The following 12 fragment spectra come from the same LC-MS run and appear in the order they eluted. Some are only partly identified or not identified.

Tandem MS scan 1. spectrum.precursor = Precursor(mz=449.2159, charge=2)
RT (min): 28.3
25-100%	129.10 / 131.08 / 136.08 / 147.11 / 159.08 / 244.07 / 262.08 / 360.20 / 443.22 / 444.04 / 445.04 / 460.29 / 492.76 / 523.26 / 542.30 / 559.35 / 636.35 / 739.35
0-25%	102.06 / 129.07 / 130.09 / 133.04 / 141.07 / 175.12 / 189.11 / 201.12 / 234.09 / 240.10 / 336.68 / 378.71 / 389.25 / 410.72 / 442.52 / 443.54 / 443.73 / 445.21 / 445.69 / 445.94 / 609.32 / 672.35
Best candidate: TC(cam)IYQGR
Assignment confidence: 0.95
Peak assignments: imm(C(cam)) = 133.04, imm(Y) = 136.08, y1+ = 175.12, a2+ = 234.09, b2-H2O+ = 244.07, b2+ = 262.08, y3+ = 360.20, y4+ = 523.26, y5+ = 636.35

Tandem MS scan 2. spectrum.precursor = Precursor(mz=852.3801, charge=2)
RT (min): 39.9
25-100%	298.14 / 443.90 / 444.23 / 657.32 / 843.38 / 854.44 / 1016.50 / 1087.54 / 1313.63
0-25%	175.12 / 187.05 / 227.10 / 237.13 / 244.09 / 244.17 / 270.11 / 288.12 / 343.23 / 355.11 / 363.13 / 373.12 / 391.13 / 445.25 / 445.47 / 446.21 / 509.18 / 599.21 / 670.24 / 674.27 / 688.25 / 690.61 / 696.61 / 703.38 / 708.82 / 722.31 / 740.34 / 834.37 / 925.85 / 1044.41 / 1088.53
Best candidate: EGTCPEAPTDECKPVK
Assignment confidence: 0.90
Peak assignments: internal PE = 227.10, b3-H2O+ = 270.11, b3+ = 288.12, internal PEA = 298.14, y3+ = 343.23, a4+ = 363.13, b4-H2O+ = 373.12, b4+ = 391.13, b6-H2O+ = 599.21, y12++ = 657.32, b7-H2O+ = 670.24, internal PTDECK = 674.27, b7+ = 688.25, y6+ = 703.38, y13++ = 708.82, precursor-H2O++ = 843.38, y9+ = 1016.50, y10+ = 1087.54, y12+ = 1313.63

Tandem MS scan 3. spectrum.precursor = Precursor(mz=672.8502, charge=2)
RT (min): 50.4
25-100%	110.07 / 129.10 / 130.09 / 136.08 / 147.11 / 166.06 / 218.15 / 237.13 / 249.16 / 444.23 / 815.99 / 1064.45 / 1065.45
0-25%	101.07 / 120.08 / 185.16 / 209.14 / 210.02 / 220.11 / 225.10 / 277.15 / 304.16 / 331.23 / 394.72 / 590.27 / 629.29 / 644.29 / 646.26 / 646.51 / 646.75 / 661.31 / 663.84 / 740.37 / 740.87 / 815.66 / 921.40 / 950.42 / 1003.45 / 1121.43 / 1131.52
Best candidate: unknown

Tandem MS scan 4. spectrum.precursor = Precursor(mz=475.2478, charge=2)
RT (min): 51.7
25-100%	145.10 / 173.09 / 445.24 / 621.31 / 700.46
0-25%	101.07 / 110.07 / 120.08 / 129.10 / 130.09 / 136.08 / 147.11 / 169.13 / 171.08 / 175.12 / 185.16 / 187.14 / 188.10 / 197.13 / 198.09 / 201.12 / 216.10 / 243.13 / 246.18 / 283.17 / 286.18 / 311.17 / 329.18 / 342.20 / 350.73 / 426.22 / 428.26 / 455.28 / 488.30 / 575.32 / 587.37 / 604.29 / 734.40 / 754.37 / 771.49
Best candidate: NTIPWYR
Assignment confidence: 0.75
Could also be: something unlisted 0.25
Peak assignments: imm(Y) = 136.08, y1+ = 175.12, a2+ = 188.10, b2-H2O+ = 198.09, b2+ = 216.10, b3+ = 329.18, y4-NH3+ = 604.29, y4+ = 621.31, y5+ = 734.40

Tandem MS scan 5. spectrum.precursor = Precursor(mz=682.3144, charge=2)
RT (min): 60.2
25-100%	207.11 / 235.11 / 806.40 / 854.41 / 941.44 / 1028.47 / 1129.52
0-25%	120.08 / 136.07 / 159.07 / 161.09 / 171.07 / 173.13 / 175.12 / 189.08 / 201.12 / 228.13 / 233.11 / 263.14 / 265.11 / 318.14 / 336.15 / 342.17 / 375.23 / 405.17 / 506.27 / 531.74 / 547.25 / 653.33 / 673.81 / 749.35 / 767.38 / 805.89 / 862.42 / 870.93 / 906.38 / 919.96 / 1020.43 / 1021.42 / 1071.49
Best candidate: SFTSSSNFMSIR
Assignment confidence: 0.99
Peak assignments: imm(F) = 120.08, internal TS-CO = 161.09, internal TS-H2O = 171.07, internal SI-CO = 173.13, y1+ = 175.12, internal TS = 189.08, internal SI = 201.12, a2+ = 207.11, b2+ = 235.11, b3-H2O+ = 318.14, b3+ = 336.15, y3+ = 375.23, b4-H2O+ = 405.17, y4+ = 506.27, y5+ = 653.33, y6+ = 767.38, y7+ = 854.41, y8+ = 941.44, y9+ = 1028.47, y10+ = 1129.52

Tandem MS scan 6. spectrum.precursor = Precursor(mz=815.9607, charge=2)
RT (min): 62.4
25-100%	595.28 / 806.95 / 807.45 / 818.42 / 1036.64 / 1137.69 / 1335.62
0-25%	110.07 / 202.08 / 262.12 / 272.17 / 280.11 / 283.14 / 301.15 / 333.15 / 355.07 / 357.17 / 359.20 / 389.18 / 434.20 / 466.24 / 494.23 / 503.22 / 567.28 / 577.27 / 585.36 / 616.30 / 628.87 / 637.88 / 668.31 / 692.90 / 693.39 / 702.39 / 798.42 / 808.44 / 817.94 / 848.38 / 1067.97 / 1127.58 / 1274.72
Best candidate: VEQHTPQLLTLVPR
Assignment confidence: 0.90
Peak assignments: imm(H) = 110.07, y2+ = 272.17, b3+ = 357.17, b4+ = 494.23, a5+ = 567.28, b5-H2O+ = 577.27, y5+ = 585.36, b5+ = 595.28, y11-H2O++ = 628.87, y11++ = 637.88, y12-H2O++ = 692.90, y12-NH3++ = 693.39, precursor-H2O++ = 806.95, precursor-NH3++ = 807.45, y9+ = 1036.64, y10+ = 1137.69, y11+ = 1274.72

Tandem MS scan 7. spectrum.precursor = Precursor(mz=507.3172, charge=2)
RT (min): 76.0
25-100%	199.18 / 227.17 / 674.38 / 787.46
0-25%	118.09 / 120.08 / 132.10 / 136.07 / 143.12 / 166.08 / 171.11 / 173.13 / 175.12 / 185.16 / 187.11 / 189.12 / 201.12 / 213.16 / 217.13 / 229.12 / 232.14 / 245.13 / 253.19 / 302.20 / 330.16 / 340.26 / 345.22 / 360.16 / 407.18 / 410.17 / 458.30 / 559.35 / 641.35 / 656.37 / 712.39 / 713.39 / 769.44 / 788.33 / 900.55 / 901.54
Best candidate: ILLDTLLGR
Assignment confidence: 0.99
Peak assignments: internal LG-CO = 143.12, internal LG = 171.11, y1+ = 175.12, a2+ = 199.18, internal LD-CO = 201.12, b2+ = 227.17, internal LD = 229.12, y2+ = 232.14, internal LDT = 330.16, b3+ = 340.26, y3+ = 345.22, y4+ = 458.30, y5+ = 559.35, y6-H2O+ = 656.37, y6+ = 674.38, y7-H2O+ = 769.44, y7+ = 787.46, y8+ = 900.55

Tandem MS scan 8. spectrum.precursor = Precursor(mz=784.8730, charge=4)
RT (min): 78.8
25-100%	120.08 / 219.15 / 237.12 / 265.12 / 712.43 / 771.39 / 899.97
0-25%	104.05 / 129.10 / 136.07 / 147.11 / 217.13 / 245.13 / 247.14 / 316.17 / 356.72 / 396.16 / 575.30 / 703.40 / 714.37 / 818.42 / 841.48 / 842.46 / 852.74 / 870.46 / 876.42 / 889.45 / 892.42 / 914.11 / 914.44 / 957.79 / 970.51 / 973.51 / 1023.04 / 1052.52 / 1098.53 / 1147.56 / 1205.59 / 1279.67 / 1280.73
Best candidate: TYMLAFDVN(deam)DEKNWGLSVYADKPETTK
Assignment confidence: 0.30
Could also be: TYMLAFDVNDEKNWGLSVYADKPETTK isolated at M+1 0.30; TYMLAFDVNDEKN(deam)WGLSVYADKPETTK 0.25; something unlisted 0.15
Peak assignments (best match): imm(M) = 104.05, imm(F) = 120.08, y1-H2O+ = 129.10, imm(Y) = 136.07, y1+ = 147.11, internal ML-CO = 217.13, a2+ = 237.12, internal ML = 245.13, b2+ = 265.12, internal MLA = 316.17, b3+ = 396.16, y5+ = 575.30, y6+ = 703.40, y7+ = 818.42, y8+ = 889.45, y24+++ = 914.44, y9+ = 1052.52, y19++ = 1098.53, y21++ = 1205.59

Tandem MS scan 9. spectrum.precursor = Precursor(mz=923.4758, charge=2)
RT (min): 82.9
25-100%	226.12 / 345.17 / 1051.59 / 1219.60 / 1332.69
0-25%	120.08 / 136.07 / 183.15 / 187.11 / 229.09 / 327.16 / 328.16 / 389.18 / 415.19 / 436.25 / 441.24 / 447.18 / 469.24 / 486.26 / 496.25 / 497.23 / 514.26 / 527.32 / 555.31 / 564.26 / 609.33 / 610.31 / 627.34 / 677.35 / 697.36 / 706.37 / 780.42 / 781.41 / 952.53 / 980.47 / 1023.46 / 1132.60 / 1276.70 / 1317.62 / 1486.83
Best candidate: SVNNVLPVFDNLMQQK
Assignment confidence: 0.90
Peak assignments: imm(F) = 120.08, b2+ = 187.11, internal VNN = 328.16, b4+ = 415.19, internal NNVL = 441.24, a5+ = 486.26, b5-H2O+ = 496.25, b5-NH3+ = 497.23, b5+ = 514.26, b6-H2O+ = 609.33, b6+ = 627.34, b9-H2O+ = 952.53, y10+ = 1219.60, y11+ = 1332.69

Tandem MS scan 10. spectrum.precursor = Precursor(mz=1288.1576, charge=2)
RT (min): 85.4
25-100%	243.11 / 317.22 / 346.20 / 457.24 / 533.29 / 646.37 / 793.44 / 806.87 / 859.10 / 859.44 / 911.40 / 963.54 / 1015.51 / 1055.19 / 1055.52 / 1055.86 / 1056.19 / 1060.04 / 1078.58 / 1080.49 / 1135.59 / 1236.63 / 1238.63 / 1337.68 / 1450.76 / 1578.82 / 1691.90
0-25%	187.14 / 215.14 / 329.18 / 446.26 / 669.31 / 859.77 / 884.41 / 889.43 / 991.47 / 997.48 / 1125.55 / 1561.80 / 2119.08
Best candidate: TLNQPDSQLQLTTGN(deam)GLFLSEGLK
Assignment confidence: 0.98
Peak assignments: a2+ = 187.14, b2+ = 215.14, internal NQ = 243.11, y3+ = 317.22, b3+ = 329.18, y4+ = 446.26, b4+ = 457.24, y5+ = 533.29, y6+ = 646.37, b6+ = 669.31, y7+ = 793.44, b8+ = 884.41, y9+ = 963.54, b9+ = 997.48, y20++ = 1060.04, b10+ = 1125.55, y11+ = 1135.59, y12+ = 1236.63, b11+ = 1238.63, y13+ = 1337.68, y14+ = 1450.76, y15-NH3+ = 1561.80, y15+ = 1578.82, y16+ = 1691.90, y20+ = 2119.08

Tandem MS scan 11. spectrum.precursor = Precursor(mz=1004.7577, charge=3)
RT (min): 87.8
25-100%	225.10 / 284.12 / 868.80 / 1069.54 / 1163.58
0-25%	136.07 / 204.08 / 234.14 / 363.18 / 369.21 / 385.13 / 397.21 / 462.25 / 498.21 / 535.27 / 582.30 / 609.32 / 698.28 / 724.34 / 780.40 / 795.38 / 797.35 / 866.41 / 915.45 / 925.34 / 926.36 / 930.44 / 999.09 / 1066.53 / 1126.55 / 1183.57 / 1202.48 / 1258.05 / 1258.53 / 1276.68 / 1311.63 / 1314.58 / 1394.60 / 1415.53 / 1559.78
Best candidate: SHC(cam)IAEVENDEMPADLPSLAADFVESK and a calcium ion in place of two protons (+37.947 Da), position not fixed by the fragments
Assignment confidence: 0.90
Peak assignments: b2+ = 225.10, y2+ = 234.14, internal PAD = 284.12, y3+ = 363.18, internal PSLA = 369.21, b3+ = 385.13, internal PADL = 397.21, y4+ = 462.25, b4+ = 498.21, y11++ = 582.30, y5+ = 609.32, b6+ = 698.28, y6+ = 724.34, y15++ = 780.40, y7+ = 795.38, b7+ = 797.35, y8+ = 866.41, b15++ = 868.80, b16++ = 925.34, precursor-NH3+++ = 999.09, y10+ = 1066.53, y11+ = 1163.58, b22++ = 1202.48, y23++ = 1258.05, y12+ = 1276.68, y24++ = 1314.58, y25++ = 1394.60, y15+ = 1559.78

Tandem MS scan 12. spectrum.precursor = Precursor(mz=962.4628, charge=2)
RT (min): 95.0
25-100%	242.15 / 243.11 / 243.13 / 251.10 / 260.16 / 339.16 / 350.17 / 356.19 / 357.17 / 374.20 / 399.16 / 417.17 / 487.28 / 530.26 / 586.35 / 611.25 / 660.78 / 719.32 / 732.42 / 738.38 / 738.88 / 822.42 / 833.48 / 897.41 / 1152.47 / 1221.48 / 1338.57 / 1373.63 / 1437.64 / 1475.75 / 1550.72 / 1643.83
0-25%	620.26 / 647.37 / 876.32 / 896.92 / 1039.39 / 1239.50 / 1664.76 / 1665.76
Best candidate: RM(ox)PC(cam)AEDYLSVVLNQL
Assignment confidence: 0.85
Could also be: RMP(ox)C(cam)AEDYLSVVLNQL 0.10
Localization is not certain.
Peak assignments (best match): y2-H2O+ = 242.15, internal NQ = 243.11, y2-NH3+ = 243.13, y2+ = 260.16, y3-H2O+ = 356.19, y3-NH3+ = 357.17, y3+ = 374.20, y4+ = 487.28, y5+ = 586.35, b10-H2O++ = 611.25, b10++ = 620.26, b11-H2O++ = 660.78, b12++ = 719.32, b7+ = 876.32, b15++ = 896.92, b8+ = 1039.39, b9+ = 1152.47, b10-H2O+ = 1221.48, b10+ = 1239.50, b11+ = 1338.57, b12-CH4SO+ = 1373.63, b12+ = 1437.64, b13+ = 1550.72, b14+ = 1664.76, b14+ 13C = 1665.76

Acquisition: Source species: Homo sapiens. Digestion protease: trypsin. Instrument: Q Exactive, HCD.